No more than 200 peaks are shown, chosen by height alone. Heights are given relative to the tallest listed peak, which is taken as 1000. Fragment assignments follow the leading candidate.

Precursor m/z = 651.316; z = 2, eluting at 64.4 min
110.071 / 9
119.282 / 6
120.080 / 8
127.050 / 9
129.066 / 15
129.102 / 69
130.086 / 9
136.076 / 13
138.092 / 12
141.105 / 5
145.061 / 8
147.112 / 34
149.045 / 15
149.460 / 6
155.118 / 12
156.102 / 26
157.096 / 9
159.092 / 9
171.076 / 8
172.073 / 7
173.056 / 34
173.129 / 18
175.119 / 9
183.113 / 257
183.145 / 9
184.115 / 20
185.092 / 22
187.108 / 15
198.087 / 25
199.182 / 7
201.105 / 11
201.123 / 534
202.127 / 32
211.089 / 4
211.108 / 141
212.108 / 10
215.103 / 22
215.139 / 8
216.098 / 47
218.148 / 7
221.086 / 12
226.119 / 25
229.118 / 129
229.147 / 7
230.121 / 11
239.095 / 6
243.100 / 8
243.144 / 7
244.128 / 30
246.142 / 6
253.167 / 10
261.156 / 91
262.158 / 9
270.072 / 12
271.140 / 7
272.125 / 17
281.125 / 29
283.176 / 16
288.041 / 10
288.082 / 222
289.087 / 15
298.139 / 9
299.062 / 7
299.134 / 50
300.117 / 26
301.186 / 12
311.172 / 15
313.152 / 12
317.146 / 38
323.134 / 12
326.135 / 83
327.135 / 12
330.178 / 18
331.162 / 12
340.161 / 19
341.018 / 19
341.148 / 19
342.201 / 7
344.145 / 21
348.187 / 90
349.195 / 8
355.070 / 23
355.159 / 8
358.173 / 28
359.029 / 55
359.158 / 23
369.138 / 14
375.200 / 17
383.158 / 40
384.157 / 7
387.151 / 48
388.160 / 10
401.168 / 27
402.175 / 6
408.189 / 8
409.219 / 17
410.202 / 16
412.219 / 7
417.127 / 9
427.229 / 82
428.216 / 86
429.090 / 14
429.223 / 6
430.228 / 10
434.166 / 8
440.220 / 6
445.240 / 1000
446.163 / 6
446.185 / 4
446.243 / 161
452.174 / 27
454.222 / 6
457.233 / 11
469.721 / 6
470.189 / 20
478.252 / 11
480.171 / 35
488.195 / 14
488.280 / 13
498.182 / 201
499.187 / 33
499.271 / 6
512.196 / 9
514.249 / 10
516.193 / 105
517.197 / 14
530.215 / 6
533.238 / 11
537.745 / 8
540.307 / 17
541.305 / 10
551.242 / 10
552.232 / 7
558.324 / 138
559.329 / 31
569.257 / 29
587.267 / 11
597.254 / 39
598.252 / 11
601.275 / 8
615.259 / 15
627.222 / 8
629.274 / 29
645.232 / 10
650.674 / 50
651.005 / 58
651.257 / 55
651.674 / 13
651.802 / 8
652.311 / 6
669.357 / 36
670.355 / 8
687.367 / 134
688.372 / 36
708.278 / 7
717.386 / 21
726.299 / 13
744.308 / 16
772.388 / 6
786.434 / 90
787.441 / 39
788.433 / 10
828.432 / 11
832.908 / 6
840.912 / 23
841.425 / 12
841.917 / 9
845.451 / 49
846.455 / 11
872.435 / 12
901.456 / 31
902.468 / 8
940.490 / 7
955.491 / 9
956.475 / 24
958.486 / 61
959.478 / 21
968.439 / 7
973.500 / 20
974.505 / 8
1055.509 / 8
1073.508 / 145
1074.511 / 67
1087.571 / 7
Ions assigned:
mz,ion
147.112,y1
261.156,y2
348.187,y3
445.240,y4
558.324,y5
687.367,y6
786.434,y7
901.456,y8
958.486,y9
1073.508,y10
229.118,b2
344.145,b3
401.168,b4
516.193,b5
615.259,b6
744.308,b7
129.102,y1-H2O
130.086,y1-NH3
243.144,y2-H2O
244.128,y2-NH3
330.178,y3-H2O
331.162,y3-NH3
427.229,y4-H2O
428.216,y4-NH3
669.357,y6-H2O
1055.509,y10-H2O
211.108,b2-H2O
326.135,b3-H2O
383.158,b4-H2O
498.182,b5-H2O
597.254,b6-H2O
726.299,b7-H2O
201.123,a2
488.195,a5
587.267,a6
145.061,int DG-CO
157.096,int PS-CO
173.056,int DG
185.092,int PS
187.108,int VD-CO
215.103,int VD
272.125,int VDG
281.125,int PSN-H2O
288.082,int DGD
299.134,int PSN
342.201,int VEI
387.151,int VDGD
412.219,int IPSN
202.127,a2 iso1
230.121,b2 iso1
262.158,y2 iso1
289.087,int DGD iso1
327.135,b3-H2O iso1
402.175,b4 iso1
429.223,y4-NH3 iso1
446.243,y4 iso1
499.187,b5-H2O iso1
517.197,b5 iso1
559.329,y5 iso1
598.252,b6-H2O iso1
670.355,y6-H2O iso1
688.372,y6 iso1
787.441,y7 iso1
902.468,y8 iso1
1074.511,y10 iso1
Interpretation: EVDGDVEIPSNK 99%
PTMs: none; Calculated mass: 1300.6147 Da; Share of listed intensity explained: 70%; Bonds covered: 10 of 11; Species: Mus musculus

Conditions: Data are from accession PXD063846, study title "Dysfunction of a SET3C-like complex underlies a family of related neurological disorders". Sample source (organism): Mus musculus. Experimental condition: strain: Flp-In T-REx 293; material: cells; genotype: TBLR1 knockout; treatment: bait: wild-type TBLR1-mCherry. Cleavage enzyme: trypsin. Fragmentation: HCD.